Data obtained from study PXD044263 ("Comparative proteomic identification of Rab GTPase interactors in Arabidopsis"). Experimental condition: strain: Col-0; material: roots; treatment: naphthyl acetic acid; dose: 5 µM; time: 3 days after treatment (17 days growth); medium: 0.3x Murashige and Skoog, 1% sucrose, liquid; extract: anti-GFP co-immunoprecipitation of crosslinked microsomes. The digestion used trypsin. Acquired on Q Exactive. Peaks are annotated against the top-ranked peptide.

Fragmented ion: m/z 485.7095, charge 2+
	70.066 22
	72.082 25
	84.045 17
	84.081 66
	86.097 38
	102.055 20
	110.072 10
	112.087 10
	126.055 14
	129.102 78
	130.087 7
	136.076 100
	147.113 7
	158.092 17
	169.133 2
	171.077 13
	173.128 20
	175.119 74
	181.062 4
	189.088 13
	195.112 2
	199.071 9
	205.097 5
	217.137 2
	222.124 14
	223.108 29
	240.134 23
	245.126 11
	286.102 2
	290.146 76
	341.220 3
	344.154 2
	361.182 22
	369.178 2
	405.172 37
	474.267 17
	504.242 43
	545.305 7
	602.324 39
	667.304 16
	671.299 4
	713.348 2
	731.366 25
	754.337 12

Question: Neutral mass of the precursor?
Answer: 969.404 Da = 2 × (m/z − 1.00728).

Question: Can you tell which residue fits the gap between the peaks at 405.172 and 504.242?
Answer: A difference of 99.070 is observed; it matches valine (V), residue mass 99.068.

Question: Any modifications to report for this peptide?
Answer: Nope.

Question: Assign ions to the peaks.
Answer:
175.119 → y1
290.146 → y2
405.172 → y3
504.242 → y4
667.304 → y5
754.337 → y6
158.092 → y1-NH3
199.071 → b2-H2O
286.102 → b3-H2O
102.055 → a1
189.088 → a2
72.082 → V immonium
84.045 → E-H2O immonium
112.087 → R-NH3 immonium
136.076 → Y immonium

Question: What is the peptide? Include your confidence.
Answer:
1) ESSYVDDR (99%)

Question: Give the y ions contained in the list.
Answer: y1, y2, y3, y4, y5 and y6.

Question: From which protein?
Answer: Pleckstrin homology (PH) domain-containing protein (DL4605C, F4JNE2), residues 2185 to 2192; number of other genes with the same peptide: 4.

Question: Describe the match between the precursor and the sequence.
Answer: Error +0.5 ppm vs. calculated m/z 485.7093.